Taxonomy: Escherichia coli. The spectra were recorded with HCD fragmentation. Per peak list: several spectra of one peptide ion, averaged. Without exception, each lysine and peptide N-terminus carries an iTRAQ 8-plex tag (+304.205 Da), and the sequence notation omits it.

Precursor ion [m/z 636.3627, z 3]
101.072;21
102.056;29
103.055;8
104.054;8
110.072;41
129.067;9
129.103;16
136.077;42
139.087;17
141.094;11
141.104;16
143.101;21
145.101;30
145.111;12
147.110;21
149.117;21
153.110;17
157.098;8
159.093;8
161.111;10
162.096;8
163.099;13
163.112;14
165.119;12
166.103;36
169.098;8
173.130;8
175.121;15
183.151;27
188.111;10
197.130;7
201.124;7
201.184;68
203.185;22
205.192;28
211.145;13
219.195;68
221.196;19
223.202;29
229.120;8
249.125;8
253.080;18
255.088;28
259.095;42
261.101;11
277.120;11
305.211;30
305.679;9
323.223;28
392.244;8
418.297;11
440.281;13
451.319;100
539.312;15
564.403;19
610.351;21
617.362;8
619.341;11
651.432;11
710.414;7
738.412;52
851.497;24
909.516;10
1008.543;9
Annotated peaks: 451.319 = y1 +K; 564.403 = y2 +L; 651.432 = y3 +S; 909.516 = y5 +EE; 392.244 = b1 +S; 539.312 = b2 +F; 610.351 = b3 +A; 738.412 = b4 +Q; 851.497 = b5 +L; 710.414 = a4; 101.072 = immonium Q; 102.056 = immonium E; 305.211 = whole tag
Sequence: SFAQLFEESLK
Confidence in the match: very strong
Modified residues: only the fixed ones; Elemental formula: C74[13C]14H139N19[15N]2O25; Calculated mass: 1906.0661 Da; Explained intensity: 27%; Bond coverage: 9 of 10